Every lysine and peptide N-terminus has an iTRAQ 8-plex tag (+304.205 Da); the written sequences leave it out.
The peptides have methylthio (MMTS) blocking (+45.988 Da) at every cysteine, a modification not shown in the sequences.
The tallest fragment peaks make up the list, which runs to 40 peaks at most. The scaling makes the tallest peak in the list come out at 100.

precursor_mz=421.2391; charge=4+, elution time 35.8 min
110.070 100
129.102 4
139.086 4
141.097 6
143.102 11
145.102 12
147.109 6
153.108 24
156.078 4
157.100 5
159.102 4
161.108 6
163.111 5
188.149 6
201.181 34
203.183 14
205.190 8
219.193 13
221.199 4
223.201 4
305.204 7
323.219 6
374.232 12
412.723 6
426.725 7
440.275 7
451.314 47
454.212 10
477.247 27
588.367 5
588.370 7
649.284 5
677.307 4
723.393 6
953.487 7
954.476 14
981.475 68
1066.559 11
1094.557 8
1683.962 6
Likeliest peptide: CLREEIHK
Est. probability: 0.99
PTMs: only the fixed ones | Calculated mass: 1680.9265 Da | Mass error: +0.5 ppm | Backbone bonds with an ion: 6 of 7 | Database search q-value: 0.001 | Protein: Transmembrane emp24 domain-containing protein 10 (TMED10, P49755) | Location: 43-50 | Organism: Homo sapiens | Observed mass: 1680.927 Da
Ion assignments: 451.314 (y1), 588.370 (y2), 454.212 (b1), 723.393 (b3), 426.725 (b4^2), 981.475 (b5), 1094.557 (b6), 1066.559 (a6), 110.070 (immonium H)

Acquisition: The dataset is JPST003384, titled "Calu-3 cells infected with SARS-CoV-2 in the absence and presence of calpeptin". Sample species: Homo sapiens. Conditions of this sample: strain: Calu-3; material: cells. The peptides come from proteins digested with trypsin. Acquired on TripleTOF 5600.